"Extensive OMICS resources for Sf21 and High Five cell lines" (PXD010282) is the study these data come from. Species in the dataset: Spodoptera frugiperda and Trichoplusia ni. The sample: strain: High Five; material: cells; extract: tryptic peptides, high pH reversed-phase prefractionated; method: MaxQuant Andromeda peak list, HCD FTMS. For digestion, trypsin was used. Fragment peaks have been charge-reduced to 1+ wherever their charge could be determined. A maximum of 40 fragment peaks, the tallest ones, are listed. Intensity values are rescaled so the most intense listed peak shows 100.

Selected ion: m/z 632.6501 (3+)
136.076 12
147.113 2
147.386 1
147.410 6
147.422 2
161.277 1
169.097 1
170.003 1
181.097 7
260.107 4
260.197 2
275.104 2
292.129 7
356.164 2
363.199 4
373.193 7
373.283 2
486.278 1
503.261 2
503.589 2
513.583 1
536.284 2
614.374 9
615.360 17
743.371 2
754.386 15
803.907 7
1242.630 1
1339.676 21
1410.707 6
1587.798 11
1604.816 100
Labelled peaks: y3 +STR (363.199), y7 (743.371), y12 (1242.630), y13 +P (1339.676), y14 +A (1410.707), y15²⁺ +P (754.386), y15³⁺ (503.261), y16 +P (1604.816), b2 +YQ (292.129), y16-NH3 (1587.798), b2-NH3 (275.104), PA internal (169.097), Y immonium (136.076)
What it could be:
* YQPPAPASNARPPADSTR [0.90]
Molecular formula: C81H126N26O27; Error: -0.1 ppm; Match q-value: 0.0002; Protein's organism: Trichoplusia ni; Precursor neutral mass: 1894.928 Da